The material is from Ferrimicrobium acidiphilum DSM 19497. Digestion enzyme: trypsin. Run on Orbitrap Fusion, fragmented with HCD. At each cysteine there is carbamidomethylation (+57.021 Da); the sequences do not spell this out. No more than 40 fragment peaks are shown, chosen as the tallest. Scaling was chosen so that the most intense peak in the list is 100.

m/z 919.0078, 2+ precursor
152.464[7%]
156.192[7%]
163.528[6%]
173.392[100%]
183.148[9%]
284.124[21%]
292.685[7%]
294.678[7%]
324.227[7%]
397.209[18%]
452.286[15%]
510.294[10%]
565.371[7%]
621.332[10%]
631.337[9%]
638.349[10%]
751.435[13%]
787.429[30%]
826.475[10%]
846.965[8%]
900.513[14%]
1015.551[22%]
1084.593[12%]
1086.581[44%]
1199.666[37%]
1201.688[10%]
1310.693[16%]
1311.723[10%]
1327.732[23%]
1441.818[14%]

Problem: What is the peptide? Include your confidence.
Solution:
1) DAPILQIADLGVVADAQK (0.99)

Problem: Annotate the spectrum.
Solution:
| m/z | ion |
|---|---|
| 284.124 | b3 |
| 324.227 | int PIL |
| 397.209 | b4 |
| 452.286 | int PILQ |
| 510.294 | b5 |
| 565.371 | int PILQI |
| 621.332 | b6-NH3 |
| 631.337 | y6 |
| 638.349 | b6 |
| 751.435 | b7 |
| 787.429 | y8 |
| 900.513 | y9 |
| 1015.551 | y10 |
| 1086.581 | y11 |
| 1199.666 | y12 |
| 1310.693 | y13-NH3 |
| 1327.732 | y13 |

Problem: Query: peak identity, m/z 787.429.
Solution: The signal at m/z 787.429 is annotated y8: the last 8 residues (GVVADAQK), charge 1+.